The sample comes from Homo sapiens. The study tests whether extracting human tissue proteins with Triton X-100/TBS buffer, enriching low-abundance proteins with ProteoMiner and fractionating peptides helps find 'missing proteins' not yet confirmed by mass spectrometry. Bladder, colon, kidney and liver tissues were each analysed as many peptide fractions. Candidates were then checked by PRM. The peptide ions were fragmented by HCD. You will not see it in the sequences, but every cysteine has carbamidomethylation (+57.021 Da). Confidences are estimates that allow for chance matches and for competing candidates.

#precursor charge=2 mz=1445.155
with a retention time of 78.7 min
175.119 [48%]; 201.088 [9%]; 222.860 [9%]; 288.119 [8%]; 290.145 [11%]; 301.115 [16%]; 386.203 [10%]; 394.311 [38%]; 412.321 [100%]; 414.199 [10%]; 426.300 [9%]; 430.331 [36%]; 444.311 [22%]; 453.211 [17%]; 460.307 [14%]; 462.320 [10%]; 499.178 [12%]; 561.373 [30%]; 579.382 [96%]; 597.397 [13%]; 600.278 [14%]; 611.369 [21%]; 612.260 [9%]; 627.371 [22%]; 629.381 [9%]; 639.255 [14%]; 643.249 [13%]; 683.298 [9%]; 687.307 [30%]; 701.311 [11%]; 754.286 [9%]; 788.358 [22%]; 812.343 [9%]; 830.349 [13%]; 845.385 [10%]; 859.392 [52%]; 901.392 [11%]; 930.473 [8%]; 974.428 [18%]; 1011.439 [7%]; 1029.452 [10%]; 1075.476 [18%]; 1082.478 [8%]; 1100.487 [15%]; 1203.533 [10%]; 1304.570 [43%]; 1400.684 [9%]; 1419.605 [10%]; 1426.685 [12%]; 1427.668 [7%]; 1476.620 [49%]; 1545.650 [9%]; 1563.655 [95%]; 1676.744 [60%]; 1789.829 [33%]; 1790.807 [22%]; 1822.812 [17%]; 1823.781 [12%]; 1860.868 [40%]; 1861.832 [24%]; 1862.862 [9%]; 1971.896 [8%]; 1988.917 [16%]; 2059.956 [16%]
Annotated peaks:
175.119,y1
290.145,y2
453.211,y3
600.278,y4
687.307,y5
788.358,y6
859.392,y7
974.428,y8
1075.476,y9
1203.533,y10
1304.570,y11
1419.605,y12
1476.620,y13
1563.655,y14
1676.744,y15
1789.829,y16
1860.868,y17
1988.917,y18
2059.956,y19
301.115,b4
414.199,b5
701.311,b8
830.349,b9
901.392,b10
1029.452,b11
1100.487,b12
1545.650,y14-H2O
1971.896,y18-NH3
612.260,b7-H2O
683.298,b8-H2O
812.343,b9-H2O
1011.439,b11-H2O
1082.478,b12-H2O
386.203,a5
201.088,int. EA
288.119,int. SEA
Shortlist: {"GDGALSEAEAQALLSGDTQTDATSFYDR": "99%"}
Elemental formula: C120H185N33O50
Calculated monoisotopic mass: 2888.2948 Da
Cleavages seen: 22 of 27
Measured neutral mass: 2888.295 Da